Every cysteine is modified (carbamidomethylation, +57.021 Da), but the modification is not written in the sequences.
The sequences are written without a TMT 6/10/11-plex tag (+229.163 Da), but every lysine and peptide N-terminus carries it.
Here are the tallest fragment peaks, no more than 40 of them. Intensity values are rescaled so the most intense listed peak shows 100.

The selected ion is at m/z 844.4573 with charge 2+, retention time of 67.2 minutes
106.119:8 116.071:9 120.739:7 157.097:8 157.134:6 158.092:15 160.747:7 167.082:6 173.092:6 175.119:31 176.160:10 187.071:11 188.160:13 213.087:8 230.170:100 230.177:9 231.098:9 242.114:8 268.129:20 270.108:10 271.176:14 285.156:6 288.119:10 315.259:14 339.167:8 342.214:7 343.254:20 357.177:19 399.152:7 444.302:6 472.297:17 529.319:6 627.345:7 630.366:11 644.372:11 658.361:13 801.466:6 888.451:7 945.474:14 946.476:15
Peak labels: 175.119 y1 +R; 644.372 y6; 343.254 b1 +L; 472.297 b2 +E; 529.319 b3 +G; 658.361 b4 +E; 888.451 b6 +TE; 945.474 b7 +G; 158.092 y1-NH3; 271.176 y2-NH3; 342.214 y3-NH3; 627.345 y6-NH3; 315.259 a1; 444.302 a2; 630.366 a4; 270.108 GET-H2O internal; 288.119 GET internal; 357.177 PSTA internal; 230.170 tag ion; 946.476 b7 M+1
Leading candidate: LEGETEGVPSTAIR [high]
Modified residues: only the fixed ones; Elemental formula: C69[13C]4H123N18[15N]O26; Calculated mass: 1686.8991 Da; Mass error: +0.5 ppm; Explained intensity: 67%; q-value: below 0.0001; Protein: Cyclin-dependent kinase 2 (Cdk2, P23573); Measured neutral mass: 1686.900 Da; Order not fixed by the main ion series: T5-E6, P9-I13

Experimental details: The sample was sourced from Drosophila melanogaster. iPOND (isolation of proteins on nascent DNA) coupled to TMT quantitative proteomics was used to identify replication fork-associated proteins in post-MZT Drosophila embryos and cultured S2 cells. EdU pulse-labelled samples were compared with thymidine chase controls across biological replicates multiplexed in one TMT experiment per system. Recorded for this sample: material: whole embryos; time: 3-5 h after egg laying (post-MZT); extract: iPOND streptavidin pull-down of EdU-labelled nascent chromatin; multiplexed conditions: EdU pulse and thymidine chase replicates. The digesting enzyme was trypsin. Fragmentation by HCD.